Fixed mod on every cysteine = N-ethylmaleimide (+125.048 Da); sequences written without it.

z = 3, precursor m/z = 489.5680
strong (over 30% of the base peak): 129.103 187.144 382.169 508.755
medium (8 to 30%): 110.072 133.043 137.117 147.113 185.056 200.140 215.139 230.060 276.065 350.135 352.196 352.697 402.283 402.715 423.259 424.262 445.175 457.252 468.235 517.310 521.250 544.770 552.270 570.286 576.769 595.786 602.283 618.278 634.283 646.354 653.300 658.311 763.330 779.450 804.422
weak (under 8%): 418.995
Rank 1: AKDYAIM[Oxidation]HGAAM[Oxidation]R
Posterior probability: 90%
Modifications: oxidation on M7 and oxidation on M12
Elemental formula: C61H99N19O19S2
Intensity explained: 22%
Cleavages seen: 4 of 12
Measured neutral mass: 1465.682 Da
Residues whose order the peaks leave open: A1-K2, Y4-M7, G9-R13
Labelled peaks:
immonium H 110.072
b2 200.140
y5-CH4SO 457.252
precursor-CH4SO^3 468.235
y5 521.250
y10-CH4SO^2 544.770
y10^2 576.769
y11-CH4SO^2 602.283
y11^2 634.283
y6 658.311

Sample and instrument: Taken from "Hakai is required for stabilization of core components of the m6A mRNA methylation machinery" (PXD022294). Organism: Drosophila melanogaster. Recorded for this sample: strain: S2R+; material: cells; silac mix: Hakai knockdown (heavy) vs lacZ control knockdown (light), forward. Cleaved with trypsin. Tandem mass spectra were obtained on Q Exactive Plus by means of HCD fragmentation.